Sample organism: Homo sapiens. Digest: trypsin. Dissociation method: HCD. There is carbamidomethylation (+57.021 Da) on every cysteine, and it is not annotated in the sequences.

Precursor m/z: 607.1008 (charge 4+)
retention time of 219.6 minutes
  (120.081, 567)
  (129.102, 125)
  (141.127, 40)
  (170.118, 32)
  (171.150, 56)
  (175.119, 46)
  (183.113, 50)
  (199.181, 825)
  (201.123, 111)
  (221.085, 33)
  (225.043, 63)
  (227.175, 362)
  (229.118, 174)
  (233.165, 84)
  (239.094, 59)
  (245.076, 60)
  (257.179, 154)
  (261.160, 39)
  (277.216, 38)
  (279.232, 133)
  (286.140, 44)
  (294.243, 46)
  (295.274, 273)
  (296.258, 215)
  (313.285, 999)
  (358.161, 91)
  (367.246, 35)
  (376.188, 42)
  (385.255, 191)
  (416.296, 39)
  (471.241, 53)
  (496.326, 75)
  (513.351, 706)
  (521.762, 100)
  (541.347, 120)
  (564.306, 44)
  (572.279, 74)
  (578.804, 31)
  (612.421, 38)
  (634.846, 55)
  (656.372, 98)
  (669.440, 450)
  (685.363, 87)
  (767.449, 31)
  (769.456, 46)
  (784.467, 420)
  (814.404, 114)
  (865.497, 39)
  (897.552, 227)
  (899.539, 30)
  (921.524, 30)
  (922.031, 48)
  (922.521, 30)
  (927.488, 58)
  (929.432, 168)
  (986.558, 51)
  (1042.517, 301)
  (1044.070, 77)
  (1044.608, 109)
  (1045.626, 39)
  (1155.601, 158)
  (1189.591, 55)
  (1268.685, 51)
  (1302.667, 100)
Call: LLLDEITRAQDLFLDGVPLRK 99%
Modifications: none
Molecular formula: C110H185N29O32
Calculated mass: 2424.3740 Da
Explained intensity: 52%
Bond coverage: 8 of 20
Protein: E3 ubiquitin-protein ligase RNF213 (RNF213, Q63HN8)
Peak identities:
| m/z | ion |
|---|---|
| 416.30 | y3 +LRK |
| 513.35 | y4 +P |
| 257.18 | y4^2+ |
| 612.42 | y5 +V |
| 669.44 | y6 +G |
| 784.47 | y7 +D |
| 897.55 | y8 +L |
| 227.18 | b2 +LL |
| 1268.69 | b11 |
| 634.85 | b11^2+ |
| 129.10 | y1-H2O |
| 496.33 | y4-NH3 |
| 199.18 | a2 |
| 201.12 | int LD-CO |
| 229.12 | int LD |
| 233.17 | int LF-CO |
| 245.08 | int DE |
| 261.16 | int LF |
| 286.14 | int LDG |
| 358.16 | int LDE |
| 367.25 | int PLR |
| 376.19 | int DLF |
| 120.08 | imm F |